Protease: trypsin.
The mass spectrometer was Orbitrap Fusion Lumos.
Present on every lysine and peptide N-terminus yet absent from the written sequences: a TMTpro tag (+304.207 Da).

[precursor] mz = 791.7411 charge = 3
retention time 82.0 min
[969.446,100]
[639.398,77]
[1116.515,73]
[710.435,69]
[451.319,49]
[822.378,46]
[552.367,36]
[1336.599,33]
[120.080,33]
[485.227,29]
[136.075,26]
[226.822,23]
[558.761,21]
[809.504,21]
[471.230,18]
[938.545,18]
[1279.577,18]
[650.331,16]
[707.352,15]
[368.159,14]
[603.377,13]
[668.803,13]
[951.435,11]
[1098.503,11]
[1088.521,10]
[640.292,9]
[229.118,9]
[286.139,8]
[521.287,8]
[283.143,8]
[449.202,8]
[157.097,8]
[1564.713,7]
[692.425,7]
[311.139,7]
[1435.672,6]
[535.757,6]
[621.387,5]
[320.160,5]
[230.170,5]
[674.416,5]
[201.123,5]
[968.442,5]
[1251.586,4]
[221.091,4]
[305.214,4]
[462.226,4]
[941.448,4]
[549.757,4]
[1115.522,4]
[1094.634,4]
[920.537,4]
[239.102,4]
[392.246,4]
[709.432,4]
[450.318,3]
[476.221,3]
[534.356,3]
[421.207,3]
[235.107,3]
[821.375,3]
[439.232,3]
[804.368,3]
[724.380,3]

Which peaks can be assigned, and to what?
m/z 451.32: y1
m/z 552.37: y2
m/z 639.40: y3
m/z 710.44: y4
m/z 809.50: y5
m/z 938.55: y6
m/z 1094.63: y8
m/z 392.25: b1
m/z 521.29: b2
m/z 650.33: b3
m/z 707.35: b4
m/z 822.38: b5
m/z 969.45: b6
m/z 1116.52: b7
m/z 1279.58: b8
m/z 1336.60: b9
m/z 1435.67: b10
m/z 1564.71: b11
m/z 534.36: y2-H2O
m/z 621.39: y3-H2O
m/z 692.43: y4-H2O
m/z 920.54: y6-H2O
m/z 804.37: b5-H2O
m/z 951.44: b6-H2O
m/z 1098.50: b7-H2O
m/z 941.45: a6
m/z 1088.52: a7
m/z 1251.59: a8
m/z 157.10: int(GV)
m/z 201.12: int(VE-CO)
m/z 221.09: int(YG)
m/z 229.12: int(VE)
m/z 283.14: int(FY-CO)
m/z 286.14: int(GVE)
m/z 311.14: int(FY)
m/z 320.16: int(YGV)
m/z 368.16: int(FYG)
m/z 449.20: int(YGVE)
m/z 120.08: immonium F
m/z 136.08: immonium Y
m/z 305.21: tag ion

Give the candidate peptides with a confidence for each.
SEEGN(+0.98)FFYGVEVASTK
Probability: 99%

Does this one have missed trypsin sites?
Count: 0.

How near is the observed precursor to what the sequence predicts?
Calculated m/z: 791.7417; error: -0.8 ppm.

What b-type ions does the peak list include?
b1, b2, b3, b4, b5, b6, b7, b8, b9, b10 and b11.

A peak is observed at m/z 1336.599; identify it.
Ion: b9. m/z: 1336.599. Corresponds to the first 9 residues (SEEGNFFYG), charge 1+.